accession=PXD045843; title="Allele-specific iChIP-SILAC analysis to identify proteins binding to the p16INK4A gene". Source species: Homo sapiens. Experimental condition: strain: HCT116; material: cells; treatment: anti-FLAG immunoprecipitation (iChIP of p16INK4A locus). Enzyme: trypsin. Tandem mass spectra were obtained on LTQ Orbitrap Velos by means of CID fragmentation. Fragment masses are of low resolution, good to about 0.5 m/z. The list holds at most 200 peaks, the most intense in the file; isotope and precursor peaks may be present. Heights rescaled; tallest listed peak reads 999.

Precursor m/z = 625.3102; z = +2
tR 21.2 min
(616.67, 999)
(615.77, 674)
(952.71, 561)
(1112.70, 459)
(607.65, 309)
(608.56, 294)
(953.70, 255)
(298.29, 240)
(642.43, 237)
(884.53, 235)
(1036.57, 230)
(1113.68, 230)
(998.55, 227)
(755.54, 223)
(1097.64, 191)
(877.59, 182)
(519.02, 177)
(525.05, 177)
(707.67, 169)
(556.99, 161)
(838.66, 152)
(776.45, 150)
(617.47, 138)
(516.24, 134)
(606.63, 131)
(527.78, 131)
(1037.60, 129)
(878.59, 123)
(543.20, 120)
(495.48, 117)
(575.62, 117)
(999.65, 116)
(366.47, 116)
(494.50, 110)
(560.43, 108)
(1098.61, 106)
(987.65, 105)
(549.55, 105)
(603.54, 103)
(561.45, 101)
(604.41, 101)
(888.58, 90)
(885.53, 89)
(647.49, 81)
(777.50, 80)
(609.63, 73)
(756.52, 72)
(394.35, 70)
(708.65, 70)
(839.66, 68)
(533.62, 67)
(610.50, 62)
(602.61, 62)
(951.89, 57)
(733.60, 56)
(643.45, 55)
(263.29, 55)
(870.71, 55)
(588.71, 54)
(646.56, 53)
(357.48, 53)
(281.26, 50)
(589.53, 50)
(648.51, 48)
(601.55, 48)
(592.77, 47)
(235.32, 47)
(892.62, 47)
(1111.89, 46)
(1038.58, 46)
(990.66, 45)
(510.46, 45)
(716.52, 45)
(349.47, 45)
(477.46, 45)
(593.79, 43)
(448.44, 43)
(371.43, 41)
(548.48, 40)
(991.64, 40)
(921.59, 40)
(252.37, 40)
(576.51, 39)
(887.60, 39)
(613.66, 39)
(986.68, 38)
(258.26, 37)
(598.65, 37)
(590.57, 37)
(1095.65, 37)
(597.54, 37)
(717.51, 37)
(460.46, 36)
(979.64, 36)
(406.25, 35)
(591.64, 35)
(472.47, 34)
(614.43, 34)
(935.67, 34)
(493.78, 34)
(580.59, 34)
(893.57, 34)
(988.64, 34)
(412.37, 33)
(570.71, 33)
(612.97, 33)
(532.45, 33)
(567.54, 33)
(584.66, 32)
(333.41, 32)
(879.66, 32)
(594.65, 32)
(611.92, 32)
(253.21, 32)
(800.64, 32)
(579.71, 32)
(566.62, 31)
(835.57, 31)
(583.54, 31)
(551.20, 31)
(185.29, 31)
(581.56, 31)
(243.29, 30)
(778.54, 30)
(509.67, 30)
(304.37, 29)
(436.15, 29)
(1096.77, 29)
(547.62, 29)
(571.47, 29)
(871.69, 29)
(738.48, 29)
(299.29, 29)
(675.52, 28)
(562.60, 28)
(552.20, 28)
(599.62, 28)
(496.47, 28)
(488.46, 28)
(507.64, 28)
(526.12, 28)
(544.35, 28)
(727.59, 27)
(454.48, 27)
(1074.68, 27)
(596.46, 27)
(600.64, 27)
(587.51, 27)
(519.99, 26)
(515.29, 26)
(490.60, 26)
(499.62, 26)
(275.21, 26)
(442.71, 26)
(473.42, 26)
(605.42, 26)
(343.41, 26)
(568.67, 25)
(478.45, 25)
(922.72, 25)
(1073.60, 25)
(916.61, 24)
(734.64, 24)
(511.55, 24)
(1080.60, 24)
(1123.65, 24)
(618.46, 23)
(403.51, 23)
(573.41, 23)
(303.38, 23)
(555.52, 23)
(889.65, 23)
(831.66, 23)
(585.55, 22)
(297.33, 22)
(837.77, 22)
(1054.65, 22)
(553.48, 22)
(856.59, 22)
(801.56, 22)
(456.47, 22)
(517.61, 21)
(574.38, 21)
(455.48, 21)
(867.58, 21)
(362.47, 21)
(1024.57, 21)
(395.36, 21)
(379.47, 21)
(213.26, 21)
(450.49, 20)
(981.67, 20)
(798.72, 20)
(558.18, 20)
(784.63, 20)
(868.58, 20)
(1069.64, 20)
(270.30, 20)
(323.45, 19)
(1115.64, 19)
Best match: HC(cam)NMVLENVK(+6), very strong, 99%
Calculated mass: 1248.6050 Da; Precursor error: +0.6 ppm; Bonds covered: 9 of 9; Protein match: Small nuclear ribonucleoprotein Sm D2 (SNRPD2, P62316); Residues: 62-71; Measured neutral mass: 1248.606 Da; Residues whose order the peaks leave open: none
Annotation:
252.37	y2
270.30	a2
298.29	b2
366.47	y3
412.37	b3
495.48	y4
496.47	y4 iso1
543.20	b4
544.35	b4 iso1
549.55	b9++
556.99	y9++
608.56	y5
609.63	y5 iso1
616.67	precursor-H2O++
642.43	b5
643.45	b5 iso1
707.67	y6
708.65	y6 iso1
738.48	b6-NH3
755.54	b6
756.52	b6 iso1
838.66	y7
839.66	y7 iso1
884.53	b7
885.53	b7 iso1
952.71	y8
953.70	y8 iso1
998.55	b8
999.65	b8 iso1
1080.60	b9-NH3
1097.64	b9
1098.61	b9 iso1
1112.70	y9
1113.68	y9 iso1